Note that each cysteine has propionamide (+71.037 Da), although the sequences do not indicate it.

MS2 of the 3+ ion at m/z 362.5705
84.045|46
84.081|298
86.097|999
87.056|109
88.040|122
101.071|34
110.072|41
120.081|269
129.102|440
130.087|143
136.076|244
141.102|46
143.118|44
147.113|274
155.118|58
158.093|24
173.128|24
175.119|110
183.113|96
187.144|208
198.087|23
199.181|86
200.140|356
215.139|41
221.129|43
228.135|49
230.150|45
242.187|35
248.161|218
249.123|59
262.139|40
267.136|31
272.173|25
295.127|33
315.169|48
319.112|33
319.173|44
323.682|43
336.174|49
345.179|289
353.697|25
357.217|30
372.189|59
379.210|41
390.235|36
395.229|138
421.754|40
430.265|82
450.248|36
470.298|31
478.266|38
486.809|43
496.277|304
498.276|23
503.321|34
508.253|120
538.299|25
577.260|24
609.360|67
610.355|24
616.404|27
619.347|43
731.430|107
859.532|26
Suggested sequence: IIKDILKDK 99%
Precursor error: +3.7 ppm
Intensity explained: 43%
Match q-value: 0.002
Protein: Pre-mRNA-processing factor 40 homolog A (PRPF40A, O75400)
Location: 678-686
Neutral mass: 1084.690 Da
Residues whose order the peaks leave open: none
Fragment ions:
| m/z | ion |
|---|---|
| 84.081 | imm. K-NH3 |
| 86.097 | imm. L/I |
| 88.040 | imm. D |
| 129.102 | y1-H2O |
| 130.087 | y1-NH3 |
| 147.113 | y1 |
| 199.181 | a2 |
| 262.139 | y2 |
| 357.217 | y6-H2O²⁺ |
| 390.235 | y3 |
| 421.754 | y7-NH3²⁺ |
| 430.265 | y7²⁺ |
| 470.298 | b4 |
| 486.809 | y8²⁺ |
| 503.321 | y4 |
| 616.404 | y5 |
| 731.430 | y6 |
| 859.532 | y7 |

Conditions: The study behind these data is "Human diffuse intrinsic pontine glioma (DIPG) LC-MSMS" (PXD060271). Origin (species): Homo sapiens. For digestion, trypsin was used. Acquisition details: instrument Q Exactive HF, fragmentation HCD.